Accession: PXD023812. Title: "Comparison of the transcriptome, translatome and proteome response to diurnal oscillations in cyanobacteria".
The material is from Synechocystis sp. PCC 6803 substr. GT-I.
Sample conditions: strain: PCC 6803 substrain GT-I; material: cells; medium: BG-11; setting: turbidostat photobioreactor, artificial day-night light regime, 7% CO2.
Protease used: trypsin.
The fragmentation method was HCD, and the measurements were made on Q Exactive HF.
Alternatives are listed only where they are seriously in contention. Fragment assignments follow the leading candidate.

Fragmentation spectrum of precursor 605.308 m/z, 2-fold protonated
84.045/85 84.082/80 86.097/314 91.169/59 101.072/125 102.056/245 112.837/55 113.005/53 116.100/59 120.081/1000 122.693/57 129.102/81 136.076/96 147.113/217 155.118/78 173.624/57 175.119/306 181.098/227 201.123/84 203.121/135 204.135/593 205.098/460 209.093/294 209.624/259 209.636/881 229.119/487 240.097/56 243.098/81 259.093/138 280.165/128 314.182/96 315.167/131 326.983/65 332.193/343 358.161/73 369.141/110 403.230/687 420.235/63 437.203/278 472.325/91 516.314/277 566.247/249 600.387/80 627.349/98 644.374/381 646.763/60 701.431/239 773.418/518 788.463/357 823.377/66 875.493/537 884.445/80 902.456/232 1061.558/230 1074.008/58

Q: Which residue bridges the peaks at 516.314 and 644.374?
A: That is a gap of 128.060, so it matches glutamine (Q) (residue mass 128.059).

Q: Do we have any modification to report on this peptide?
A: Affirmative: cyclisation to pyroglutamate on the N-terminus.

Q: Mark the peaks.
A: a1 (84.05) | imm(K-NH3) (84.08) | imm(L/I) (86.10) | imm(Q) (101.07) | imm(E) (102.06) | y1-H2O (129.10) | y1 (147.11) | a2 (181.10) | internal VE-CO (201.12) | y2 (204.14) | b2 (209.09) | internal VE (229.12) | internal EE (259.09) | a3 (280.17) | y6-NH3^2+ (314.18) | y3-NH3 (315.17) | y3 (332.19) | internal VEE (358.16) | y4 (403.23) | b4 (437.20) | y5 (516.31) | b5 (566.25) | y6-NH3 (627.35) | y6 (644.37) | y7 (773.42) | y8-H2O (884.45) | y8 (902.46)

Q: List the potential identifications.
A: [-17.0265]-QPVEEQIAQGK
Chance of being right: 99%
Probable co-eluting peptide: FGESSTQALIR, 2+, precursor 604.82. Ions: y1 (175.12) | b2 (205.10) | y4 (472.33) | y5 (600.39) | y6 (701.43) | y7 (788.46) | y8 (875.49) | y10 (1061.56)